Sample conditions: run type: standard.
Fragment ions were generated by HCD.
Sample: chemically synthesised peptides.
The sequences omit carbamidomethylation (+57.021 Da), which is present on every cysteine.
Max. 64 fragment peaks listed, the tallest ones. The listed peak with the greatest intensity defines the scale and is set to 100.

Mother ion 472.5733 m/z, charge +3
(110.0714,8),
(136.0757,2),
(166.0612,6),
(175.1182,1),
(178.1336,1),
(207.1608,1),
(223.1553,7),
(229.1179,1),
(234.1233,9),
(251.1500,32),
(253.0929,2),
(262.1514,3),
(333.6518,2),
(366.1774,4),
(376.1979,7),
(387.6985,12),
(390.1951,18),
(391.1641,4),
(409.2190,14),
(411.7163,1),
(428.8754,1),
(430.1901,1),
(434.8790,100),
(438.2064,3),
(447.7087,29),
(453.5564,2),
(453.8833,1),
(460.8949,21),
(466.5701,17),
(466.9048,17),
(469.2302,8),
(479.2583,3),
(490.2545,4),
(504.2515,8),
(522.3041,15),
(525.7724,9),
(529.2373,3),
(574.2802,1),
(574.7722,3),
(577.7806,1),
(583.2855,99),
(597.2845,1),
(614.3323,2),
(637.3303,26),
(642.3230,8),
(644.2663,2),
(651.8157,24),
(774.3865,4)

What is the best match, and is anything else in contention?
LHDLYHDIFSR
Probability: 0.99
Also possible: none

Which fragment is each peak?
434.8790 is y_10^3, 583.2855 is y_9^2, 251.1500 is b_2, 447.7087 is b_7^2, 637.3303 is y_5, 651.8157 is y_10^2, 390.1951 is b_6^2, 466.9048 is p-H2O^3 isotope, 466.5701 is p-H2O^3, 522.3041 is y_4, 409.2190 is y_3, 387.6985 is y_6^2, 525.7724 is y_8^2, 469.2302 is y_7^2, 110.0714 is H immonium, 642.3230 is b_5, 504.2515 is b_8^2, 223.1553 is a_2, 366.1774 is b_3, 774.3865 is y_6, 529.2373 is int. HDLY, 479.2583 is b_4, 574.7722 is y_9-NH3^2, 262.1514 is y_2, 136.0757 is Y immonium, 253.0929 is int. HD, 614.3323 is a_5, 574.2802 is y_9-H2O^2, 229.1179 is int. DL, 577.7806 is b_9^2, 175.1182 is y_1